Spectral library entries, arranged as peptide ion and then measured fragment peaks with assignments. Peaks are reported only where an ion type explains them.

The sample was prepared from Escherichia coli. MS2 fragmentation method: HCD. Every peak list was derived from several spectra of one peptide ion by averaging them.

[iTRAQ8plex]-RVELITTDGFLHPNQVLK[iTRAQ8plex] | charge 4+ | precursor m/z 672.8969
<pre>
101.072   7 immonium Q
102.056   5 immonium E
110.073   100 immonium H
305.212   10 cleaved tag
340.164   10 internal PNQ
345.218   6 b3(2+)
401.760   5 b4(2+)
439.234   3 internal PNQV
451.320   27 y1
458.305   6 b5(2+)
508.828   5 b6(2+)
564.406   14 y2
616.866   6 b8(2+)
645.377   21 b9(2+)
718.912   8 b10(2+)
775.450   4 b11(2+)
915.598   4 b5
1002.632   7 y6
1289.744   5 b9
1549.903   4 b11
</pre>
How sure: almost certain, 99%